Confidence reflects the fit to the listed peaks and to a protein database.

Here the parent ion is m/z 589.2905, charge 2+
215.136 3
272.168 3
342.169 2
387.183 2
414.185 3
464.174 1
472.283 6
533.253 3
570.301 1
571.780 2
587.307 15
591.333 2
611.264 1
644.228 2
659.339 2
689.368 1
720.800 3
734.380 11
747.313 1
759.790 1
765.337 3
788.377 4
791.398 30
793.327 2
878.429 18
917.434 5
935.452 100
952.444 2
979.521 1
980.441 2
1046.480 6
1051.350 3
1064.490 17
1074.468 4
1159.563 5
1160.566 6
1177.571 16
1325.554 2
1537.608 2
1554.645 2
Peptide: LEGSGFDSIPR
Confidence: 99%
Formula: C51H80N14O18; Calculated mass: 1176.5775 Da; Error: -9.4 ppm; Bonds covered: 9 of 10; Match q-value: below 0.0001; Protein match: Vacuolar protein sorting-associated protein (PDIGIT_LOCUS3501, A0A9W4U7I2); Residues: 1982-1992; Organism: Periconia digitata; Measured neutral mass: 1176.566 Da; Residues whose order the peaks leave open: P10-R11
Peak labels:
* 935.45 = y9
* 791.40 = y7
* 878.43 = y8
* 1064.49 = y10
* 1177.57 = p
* 587.31 = y5
* 734.38 = y6
* 472.28 = y4
* 1046.48 = y10-H2O
* 917.43 = y9-H2O
* 215.14 = a2
* 272.17 = y2
* 765.34 = a8
* 793.33 = b8
* 387.18 = b4

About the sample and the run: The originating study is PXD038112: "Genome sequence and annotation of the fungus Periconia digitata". Organism: Periconia digitata. The sample: strain: Y3 (CNCM I-4278); material: mycelium. Proteolysis was carried out with trypsin. Instrument used: timsTOF Pro.